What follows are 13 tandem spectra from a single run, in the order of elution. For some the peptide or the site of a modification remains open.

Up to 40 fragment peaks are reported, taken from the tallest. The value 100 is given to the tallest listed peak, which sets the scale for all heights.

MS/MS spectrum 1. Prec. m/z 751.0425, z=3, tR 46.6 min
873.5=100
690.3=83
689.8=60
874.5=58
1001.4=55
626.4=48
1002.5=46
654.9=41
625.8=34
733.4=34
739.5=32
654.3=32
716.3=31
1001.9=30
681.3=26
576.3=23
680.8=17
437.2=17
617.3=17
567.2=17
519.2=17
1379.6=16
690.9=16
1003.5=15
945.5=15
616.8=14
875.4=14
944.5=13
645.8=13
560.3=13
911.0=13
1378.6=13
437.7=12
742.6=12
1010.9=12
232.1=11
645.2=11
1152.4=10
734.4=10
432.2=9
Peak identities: y2 +GR at 232.1 | y4 +SI at 432.2 | y6 +GA at 560.3 | y9 +PSE at 873.5 | y9^2 at 437.7 | y10 +A at 944.5 | b11^2 at 625.8 | b12^2 +G at 654.3 | b13 +A at 1378.6 | b13^2 at 690.3 | b20^2 at 1010.9 | b11-H2O^2 at 617.3 | b12-H2O^2 at 645.8 | b13-H2O^2 at 681.3 | y11 or b20-H2O^2 at 1001.4 | y9+i at 874.5
Candidate sequences:
1) [+304.2071]-GTEAGGTGTDVGAPSEGASIGR	0.90

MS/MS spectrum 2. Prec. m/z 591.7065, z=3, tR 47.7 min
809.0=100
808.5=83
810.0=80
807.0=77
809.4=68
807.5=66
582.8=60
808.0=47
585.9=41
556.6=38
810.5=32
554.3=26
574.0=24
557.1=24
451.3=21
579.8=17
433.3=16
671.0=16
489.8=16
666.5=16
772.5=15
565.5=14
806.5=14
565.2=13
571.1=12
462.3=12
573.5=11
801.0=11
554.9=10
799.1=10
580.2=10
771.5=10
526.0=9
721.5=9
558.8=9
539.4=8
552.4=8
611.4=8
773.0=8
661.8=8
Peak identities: y1 +K[+304.2071] at 451.3 | y2 +T at 552.4 | y3 +N at 666.5 | y6^2 +K[+304.2071]LE at 671.0 | b3^2 +[+304.2071]-QK[+304.2071]L at 489.8 | b4^2 +E at 554.3 | b5^2 +N at 611.4 | prec-H2O^3 at 585.9
Candidate sequences:
1) [+304.2071]-QK[+304.2071]LENTK[+304.2071]	0.90

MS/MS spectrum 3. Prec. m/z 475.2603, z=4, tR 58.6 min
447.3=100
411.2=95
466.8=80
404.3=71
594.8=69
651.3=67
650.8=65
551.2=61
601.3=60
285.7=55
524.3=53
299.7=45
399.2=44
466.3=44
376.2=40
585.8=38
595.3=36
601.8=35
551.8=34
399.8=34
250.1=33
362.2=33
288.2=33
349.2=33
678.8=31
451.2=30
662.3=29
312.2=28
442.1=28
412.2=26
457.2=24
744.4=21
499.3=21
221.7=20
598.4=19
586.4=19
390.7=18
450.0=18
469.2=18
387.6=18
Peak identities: y2 +HR at 312.2 | y3 +V at 411.2 | y4 +L at 524.3 | y7^2 +DSW at 457.2 | y10^2 +TTS at 601.3 | y11^2 +V at 650.8 | b1 +[+304.2071]-H at 442.1 | b1^2 at 221.7 | b2 +G at 499.3 | b2^2 at 250.1 | b3 +V at 598.4 | b3^2 at 299.7 | b4^2 +V at 349.2 | b8^2 at 551.8 | b9^2 +S at 594.8 | b11^2 +WL at 744.4 | y3+i at 412.2
Candidate sequences:
1) [+304.2071]-HGVVTTSDSWLVHR	0.99

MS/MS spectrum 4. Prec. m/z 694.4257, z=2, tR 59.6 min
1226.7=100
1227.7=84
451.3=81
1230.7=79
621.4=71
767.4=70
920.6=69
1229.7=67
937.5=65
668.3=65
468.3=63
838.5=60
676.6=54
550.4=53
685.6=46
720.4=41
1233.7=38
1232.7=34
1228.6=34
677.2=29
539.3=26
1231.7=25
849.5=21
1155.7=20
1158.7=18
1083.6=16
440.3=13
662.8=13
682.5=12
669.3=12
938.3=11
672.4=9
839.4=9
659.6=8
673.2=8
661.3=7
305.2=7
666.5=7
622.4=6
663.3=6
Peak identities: y1 +K[+304.2071] at 451.3 | y2 +V at 550.4 | y3 +A at 621.4 | y4 +V at 720.4 | y5 +E at 849.5 | y6 +A at 920.6 | b1 +[+304.2071]-Y at 468.3 | b2 +A at 539.3 | b3 +E at 668.3 | b4 +V at 767.4 | b5 +A at 838.5 | b6 +V at 937.5 | a1 at 440.3 | prec-H2O^2 at 685.6 | y3+i at 622.4 | b3+i at 669.3 | b5+i at 839.4 | b6+i at 938.3
Candidate sequences:
1) [+304.2071]-YAEVAVK[+304.2071]	0.99

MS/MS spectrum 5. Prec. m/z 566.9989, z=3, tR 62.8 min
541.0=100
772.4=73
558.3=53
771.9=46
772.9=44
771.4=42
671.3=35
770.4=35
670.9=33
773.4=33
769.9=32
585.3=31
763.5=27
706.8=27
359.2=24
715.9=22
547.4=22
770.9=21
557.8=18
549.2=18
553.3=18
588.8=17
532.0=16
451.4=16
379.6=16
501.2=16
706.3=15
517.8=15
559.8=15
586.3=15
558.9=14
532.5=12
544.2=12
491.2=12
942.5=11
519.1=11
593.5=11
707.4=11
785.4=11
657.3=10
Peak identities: y3 +ALR at 359.2 | y5 +PE at 585.3 | y7 +SV at 771.4 | b4^2 at 379.6 | b8^2 at 558.3 | b10^2 +PE at 671.3 | b11^2 +A at 706.8 | y5+i at 586.3
Candidate sequences:
1) [+304.2071]-RAPEGLSVPEALR	0.99

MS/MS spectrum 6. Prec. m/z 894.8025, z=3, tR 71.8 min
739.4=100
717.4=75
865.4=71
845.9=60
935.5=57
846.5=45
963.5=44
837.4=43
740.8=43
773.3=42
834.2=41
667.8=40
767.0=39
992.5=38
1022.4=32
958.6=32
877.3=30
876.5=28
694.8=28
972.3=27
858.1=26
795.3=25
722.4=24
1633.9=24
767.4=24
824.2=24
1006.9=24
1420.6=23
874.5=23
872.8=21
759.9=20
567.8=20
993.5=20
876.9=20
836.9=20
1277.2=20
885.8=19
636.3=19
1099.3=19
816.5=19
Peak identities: y7 at 739.4 | y9 +PV at 935.5 | y10 +G at 992.5 | b12^2 at 767.0 | b13^2 +G at 795.3 | b14^2 +T at 845.9 | b15^2 +G at 874.5 | b17^2 +PV at 972.3 | y7-NH3 at 722.4 | b14-H2O^2 at 836.9 | b15-H2O^2 at 865.4 | b17-H2O^2 at 963.5 | y10+i at 993.5
Candidate sequences:
1) [+304.2071]-TDEQGVAEAEVVGTGPVPPALADR	0.60

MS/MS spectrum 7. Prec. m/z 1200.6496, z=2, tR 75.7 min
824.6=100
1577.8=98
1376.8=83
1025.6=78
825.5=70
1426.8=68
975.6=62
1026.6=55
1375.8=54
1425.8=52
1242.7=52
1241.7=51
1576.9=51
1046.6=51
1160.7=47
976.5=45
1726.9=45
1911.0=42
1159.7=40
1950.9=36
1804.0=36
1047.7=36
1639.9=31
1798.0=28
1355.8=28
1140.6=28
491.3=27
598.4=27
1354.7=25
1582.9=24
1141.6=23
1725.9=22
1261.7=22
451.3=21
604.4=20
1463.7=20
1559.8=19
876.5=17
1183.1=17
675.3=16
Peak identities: y1 +K[+304.2071] at 451.3 | y2 +F at 598.4 | y4 +PE at 824.6 | y6 +SN at 1025.6 | y7 +D at 1140.6 | y8 +T at 1241.7 | y9 +L at 1354.7 | y10 +A at 1425.8 | y14 at 1725.9 | b2 +[+304.2071]-AD at 491.3 | b3 +L at 604.4 | b4 +A at 675.3 | b7 +SGG at 876.5 | b8 +V at 975.6 | b9 +A at 1046.6 | b10 +L at 1159.7 | b12 +TD at 1375.8 | b14 +SN at 1576.9 | b11-H2O at 1242.7 | b14-NH3 at 1559.8 | b8+i at 976.5 | y6+i at 1026.6 | b9+i at 1047.7 | y7+i at 1141.6
Candidate sequences:
1) [+304.2071]-ADLASGGVALTDSNPEFK[+304.2071]	0.99

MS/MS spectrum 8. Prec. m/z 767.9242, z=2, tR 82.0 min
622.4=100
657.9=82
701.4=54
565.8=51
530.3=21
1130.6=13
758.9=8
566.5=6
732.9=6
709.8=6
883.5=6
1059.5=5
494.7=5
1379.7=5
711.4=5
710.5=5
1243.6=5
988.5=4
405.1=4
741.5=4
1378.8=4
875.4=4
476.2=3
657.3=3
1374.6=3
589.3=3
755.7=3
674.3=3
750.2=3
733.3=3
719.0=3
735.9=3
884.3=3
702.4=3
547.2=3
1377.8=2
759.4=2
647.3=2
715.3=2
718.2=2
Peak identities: y4 at 405.1 | y5 +A at 476.2 | y6 +A at 547.2 | b6 at 875.4 | b7 +L at 988.5 | b8 +A at 1059.5 | b9 +A at 1130.6 | b10 +I at 1243.6 | y8-H2O at 741.5 | prec-H2O^2 at 758.9
Candidate sequences:
1) [+304.2071]-AANTNVLAAIASD	0.90

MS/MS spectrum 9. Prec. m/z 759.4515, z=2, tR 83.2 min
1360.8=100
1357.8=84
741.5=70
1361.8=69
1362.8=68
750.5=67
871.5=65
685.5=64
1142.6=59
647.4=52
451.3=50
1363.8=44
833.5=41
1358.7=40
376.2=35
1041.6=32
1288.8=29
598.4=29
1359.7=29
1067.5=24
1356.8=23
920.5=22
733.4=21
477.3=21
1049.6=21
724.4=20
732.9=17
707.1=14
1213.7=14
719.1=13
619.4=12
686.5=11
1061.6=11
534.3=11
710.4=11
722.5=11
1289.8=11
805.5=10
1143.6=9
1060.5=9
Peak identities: y1 +K[+304.2071] at 451.3 | y2 +F at 598.4 | y3 +S at 685.5 | y4 +W at 871.5 | y6 +GL at 1041.6 | y7 +T at 1142.6 | b1 +[+304.2071]-A at 376.2 | b2 +T at 477.3 | b3 +G at 534.3 | b4 +L at 647.4 | b5 +W at 833.5 | b6 +S at 920.5 | b7 +F at 1067.5 | b7-H2O at 1049.6 | a4 at 619.4 | a5 at 805.5 | prec-H2O^2 at 750.5 | y3+i at 686.5 | y7+i at 1143.6
Candidate sequences:
1) [+304.2071]-ATGLWSFK[+304.2071]	0.99

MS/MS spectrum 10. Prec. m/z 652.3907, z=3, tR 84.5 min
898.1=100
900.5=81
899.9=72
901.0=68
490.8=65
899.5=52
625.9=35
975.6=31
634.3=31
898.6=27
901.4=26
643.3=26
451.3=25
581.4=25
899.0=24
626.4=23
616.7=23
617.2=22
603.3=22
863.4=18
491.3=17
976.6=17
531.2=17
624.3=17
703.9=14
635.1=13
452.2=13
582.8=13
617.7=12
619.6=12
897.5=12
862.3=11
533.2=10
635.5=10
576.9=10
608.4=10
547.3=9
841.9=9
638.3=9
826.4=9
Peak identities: y7 at 862.3 | y8 +L at 975.6 | b4^2 at 490.8 | b5^2 +L at 547.3 | b6^2 +A at 582.8 | b8^2 +EL at 703.9 | y4-H2O at 531.2 | y8+i at 976.6
Candidate sequences:
1) [+304.2071]-K[+304.2071]AGDLAELFQVR	0.90

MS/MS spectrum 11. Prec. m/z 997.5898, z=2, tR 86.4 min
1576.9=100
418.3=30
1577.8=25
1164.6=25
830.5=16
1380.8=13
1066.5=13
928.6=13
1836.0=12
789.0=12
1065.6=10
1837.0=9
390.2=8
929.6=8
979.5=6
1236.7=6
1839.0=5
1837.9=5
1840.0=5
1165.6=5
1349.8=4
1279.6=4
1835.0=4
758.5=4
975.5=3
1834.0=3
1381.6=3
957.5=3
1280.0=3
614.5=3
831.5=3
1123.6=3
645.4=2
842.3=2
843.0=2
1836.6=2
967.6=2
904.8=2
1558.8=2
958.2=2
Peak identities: y6 at 645.4 | y7 +L at 758.5 | y9 +GL at 928.6 | y10 +H at 1065.6 | y11 +V at 1164.6 | y12 +D at 1279.6 | y13 +T at 1380.8 | y15 +PV at 1576.9 | y15^2 at 789.0 | b1 +[+304.2071]-L at 418.3 | b3 +PV at 614.5 | b5 +TD at 830.5 | b6 +V at 929.6 | b7 +H at 1066.5 | b8 +G at 1123.6 | b9 +L at 1236.7 | b10 +L at 1349.8 | y15-H2O at 1558.8 | a1 at 390.2 | b5+i at 831.5 | y11+i at 1165.6 | y13+i at 1381.6 | y15+i at 1577.8
Candidate sequences:
1) [+304.2071]-LPVTDVHGLLQGVVSR	0.99

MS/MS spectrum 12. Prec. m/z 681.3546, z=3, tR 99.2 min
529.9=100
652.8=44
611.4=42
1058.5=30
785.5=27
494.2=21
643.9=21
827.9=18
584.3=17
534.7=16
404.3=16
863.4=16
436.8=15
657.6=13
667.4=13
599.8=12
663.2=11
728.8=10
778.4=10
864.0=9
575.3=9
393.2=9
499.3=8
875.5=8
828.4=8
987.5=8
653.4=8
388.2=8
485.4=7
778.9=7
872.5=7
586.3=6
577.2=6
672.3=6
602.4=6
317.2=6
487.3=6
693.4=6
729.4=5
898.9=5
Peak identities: y3 +AAR at 317.2 | y4 +A at 388.2 | y5 +V at 487.3 | y7 +AV at 657.6 | y9 +FA at 875.5 | b9^2 at 584.3 | b11^2 +FA at 693.4 | b13^2 +AV at 778.4 | b14^2 +V at 827.9 | b15^2 +A at 863.4 | b9-H2O^2 at 575.3 | b12^2 or y8 at 728.8
Candidate sequences:
1) [+304.2071]-C[+57.0215]DM[+15.9949]AGAAAVFAAVVAAAR	0.90

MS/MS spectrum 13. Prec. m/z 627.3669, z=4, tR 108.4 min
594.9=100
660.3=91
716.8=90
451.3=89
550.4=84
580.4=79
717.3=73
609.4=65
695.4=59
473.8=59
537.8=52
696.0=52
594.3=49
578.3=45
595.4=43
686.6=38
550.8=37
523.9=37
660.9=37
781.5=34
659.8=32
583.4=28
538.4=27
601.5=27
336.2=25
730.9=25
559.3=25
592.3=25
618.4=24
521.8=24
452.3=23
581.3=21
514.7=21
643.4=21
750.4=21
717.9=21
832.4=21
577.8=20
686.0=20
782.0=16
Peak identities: y1 +K[+304.2071] at 451.3 | y2 +E at 580.4 | y4 +GL at 750.4 | y9^2 at 659.8 | y10^2 +A at 695.4 | y11^2 +A at 730.9 | b5 at 832.4 | b9^2 at 594.9 | b11^2 +ML at 716.8 | y1+i at 452.3 | y2+i at 581.3
Candidate sequences:
1) [+304.2071]-EDIVAITAAMLQPVGLEK[+304.2071]	0.99

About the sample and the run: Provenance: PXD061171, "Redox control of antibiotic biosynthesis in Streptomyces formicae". Sample origin: Streptomyces formicae. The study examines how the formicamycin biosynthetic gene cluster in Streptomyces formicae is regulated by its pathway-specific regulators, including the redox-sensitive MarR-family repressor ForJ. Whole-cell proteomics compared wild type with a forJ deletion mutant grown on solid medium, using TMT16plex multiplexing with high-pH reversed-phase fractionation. The sample: material: whole-cell biomass; medium: SFM agar; time: 5 days growth. The digestion used trypsin. Peptides were fragmented with CID and the spectra were recorded on Orbitrap Eclipse. Fragment tolerance: 0.5 m/z.